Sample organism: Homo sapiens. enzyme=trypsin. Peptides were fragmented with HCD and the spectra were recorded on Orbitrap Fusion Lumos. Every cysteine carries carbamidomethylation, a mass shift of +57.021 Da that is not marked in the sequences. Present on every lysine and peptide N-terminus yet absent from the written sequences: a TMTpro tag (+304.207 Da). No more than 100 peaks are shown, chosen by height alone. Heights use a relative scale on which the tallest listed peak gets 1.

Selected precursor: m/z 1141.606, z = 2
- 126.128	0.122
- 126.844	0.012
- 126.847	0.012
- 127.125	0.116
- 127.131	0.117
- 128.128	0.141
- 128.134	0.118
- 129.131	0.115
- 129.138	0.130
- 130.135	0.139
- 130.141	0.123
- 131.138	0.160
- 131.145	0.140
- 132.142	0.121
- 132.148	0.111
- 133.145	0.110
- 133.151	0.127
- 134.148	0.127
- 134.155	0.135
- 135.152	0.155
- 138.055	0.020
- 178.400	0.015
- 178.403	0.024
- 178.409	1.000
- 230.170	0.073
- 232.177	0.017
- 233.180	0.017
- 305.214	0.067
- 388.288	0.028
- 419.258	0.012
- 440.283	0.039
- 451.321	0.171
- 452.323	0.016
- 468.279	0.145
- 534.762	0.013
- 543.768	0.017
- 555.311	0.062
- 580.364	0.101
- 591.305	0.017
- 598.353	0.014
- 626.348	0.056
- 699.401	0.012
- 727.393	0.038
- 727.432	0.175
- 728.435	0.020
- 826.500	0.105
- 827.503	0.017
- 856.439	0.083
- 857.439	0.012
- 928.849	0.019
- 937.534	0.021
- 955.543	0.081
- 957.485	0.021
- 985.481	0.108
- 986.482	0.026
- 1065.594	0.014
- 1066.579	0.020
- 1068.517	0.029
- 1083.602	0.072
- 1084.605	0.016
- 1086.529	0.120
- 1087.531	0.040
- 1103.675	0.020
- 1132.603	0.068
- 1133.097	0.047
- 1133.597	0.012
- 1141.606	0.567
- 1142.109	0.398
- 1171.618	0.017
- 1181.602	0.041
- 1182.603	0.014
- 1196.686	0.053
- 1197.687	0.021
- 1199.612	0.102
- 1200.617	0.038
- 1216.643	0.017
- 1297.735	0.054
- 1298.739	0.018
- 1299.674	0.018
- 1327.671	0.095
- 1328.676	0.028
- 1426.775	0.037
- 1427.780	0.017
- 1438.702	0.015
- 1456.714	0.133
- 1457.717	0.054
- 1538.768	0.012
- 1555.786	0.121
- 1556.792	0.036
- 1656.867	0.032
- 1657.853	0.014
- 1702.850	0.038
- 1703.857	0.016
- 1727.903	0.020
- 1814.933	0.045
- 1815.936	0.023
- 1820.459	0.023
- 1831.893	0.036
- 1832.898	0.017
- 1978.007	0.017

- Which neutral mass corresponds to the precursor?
  2281.197 Da, which is the difference m/z − 1.00728 multiplied by 2.

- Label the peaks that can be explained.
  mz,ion
1141.606,precursor²⁺
1142.109,precursor²⁺ iso1
727.432,y3
451.321,y1
131.138,reporter
135.152,reporter
468.279,b1
128.128,reporter
131.145,reporter
130.135,reporter
134.155,reporter
1456.714,b10
129.138,reporter
133.151,reporter
134.148,reporter
130.141,reporter
126.128,reporter
132.142,reporter
1555.786,b11
1086.529,b7
128.134,reporter
127.131,reporter
127.125,reporter
129.131,reporter
132.148,reporter
133.145,reporter
985.481,b6
826.500,y4
1199.612,b8
580.364,y2
1327.671,b9
856.439,b5
955.543,y5
1083.602,y6
1132.603,precursor-H2O²⁺
305.214,cleaved tag
555.311,b2
626.348,b3
1297.735,y8
1457.717,b10 iso1
1196.686,y7
1133.097,precursor-H2O²⁺ iso1
1814.933,y13
1181.602,b8-H2O
1087.531,b7 iso1
440.283,a1
1200.617,b8 iso1
1702.850,b12
727.393,b4
1426.775,y9
1556.792,b11 iso1
1831.893,b13
1656.867,y11
1068.517,b7-H2O
1328.676,b9 iso1
986.482,b6 iso1
1815.936,y13 iso1
937.534,y5-H2O
1197.687,y7 iso1
957.485,a6
728.435,y3 iso1
1066.579,y6-NH3
1727.903,y12
1299.674,a9
1298.739,y8 iso1
827.503,y4 iso1
1832.898,b13 iso1
1427.780,y9 iso1
1171.618,a8
1703.857,b12 iso1
1084.605,y6 iso1
452.323,y1 iso1
1438.702,b10-H2O
1182.603,b8-H2O iso1
1065.594,y6-H2O
598.353,a3
857.439,b5 iso1
699.401,a4
1133.597,precursor-H2O²⁺ iso2
1538.768,b11-NH3

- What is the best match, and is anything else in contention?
  * YSATEETLQEVFEK - confident